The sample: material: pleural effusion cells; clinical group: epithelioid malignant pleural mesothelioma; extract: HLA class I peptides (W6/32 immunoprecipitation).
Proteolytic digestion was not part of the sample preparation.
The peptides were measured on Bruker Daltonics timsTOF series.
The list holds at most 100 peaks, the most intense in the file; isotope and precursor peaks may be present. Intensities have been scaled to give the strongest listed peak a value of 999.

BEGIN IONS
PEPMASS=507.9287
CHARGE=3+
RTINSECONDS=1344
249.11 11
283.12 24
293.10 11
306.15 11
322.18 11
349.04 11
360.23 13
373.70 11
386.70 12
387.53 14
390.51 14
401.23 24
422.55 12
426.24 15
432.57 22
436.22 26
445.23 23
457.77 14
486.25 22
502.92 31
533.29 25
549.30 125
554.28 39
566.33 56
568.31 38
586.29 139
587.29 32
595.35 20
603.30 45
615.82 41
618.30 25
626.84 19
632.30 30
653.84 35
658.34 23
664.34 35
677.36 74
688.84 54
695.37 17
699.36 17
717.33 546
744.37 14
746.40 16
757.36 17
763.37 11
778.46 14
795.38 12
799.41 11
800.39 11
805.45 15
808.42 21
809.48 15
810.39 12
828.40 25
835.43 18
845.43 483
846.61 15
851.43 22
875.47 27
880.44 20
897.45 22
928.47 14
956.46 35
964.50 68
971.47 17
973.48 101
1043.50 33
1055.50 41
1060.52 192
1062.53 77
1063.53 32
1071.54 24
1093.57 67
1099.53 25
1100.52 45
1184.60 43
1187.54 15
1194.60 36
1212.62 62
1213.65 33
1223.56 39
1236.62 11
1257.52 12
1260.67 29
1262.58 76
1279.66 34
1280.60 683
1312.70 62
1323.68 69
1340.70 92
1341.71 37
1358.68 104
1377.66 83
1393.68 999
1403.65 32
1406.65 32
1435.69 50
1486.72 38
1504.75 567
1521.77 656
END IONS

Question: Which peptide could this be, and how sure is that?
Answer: KLGYSQKMRFTY
Certainty: almost certain, 99%
Next best: nothing close

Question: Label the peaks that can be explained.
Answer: 445.23 b4-NH3, 549.30 b5, 586.29 y4, 587.29 y4 iso1, 632.30 y10-NH3++, 677.36 b6, 688.84 y11-NH3++, 717.33 y5, 805.45 b7, 828.40 y6-NH3, 845.43 y6, 956.46 y7-NH3, 973.48 y7, 1043.50 y8-NH3, 1060.52 y8, 1262.58 y10-H2O, 1280.60 y10, 1312.70 a11, 1323.68 b11-NH3, 1340.70 b11, 1341.71 b11 iso1, 1393.68 y11, 1521.77 prec

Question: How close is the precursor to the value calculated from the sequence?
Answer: By calculation the m/z is 507.9343, which means an error of -11.0 ppm.

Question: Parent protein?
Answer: NADH-cytochrome b5 reductase 1 (CYB5R1, Q9UHQ9), residues 294 to 305.

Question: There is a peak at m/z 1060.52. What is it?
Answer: The ion y8 gives the peak at m/z 1060.52; it corresponds to the last 8 residues (SQKMRFTY), charge 1+.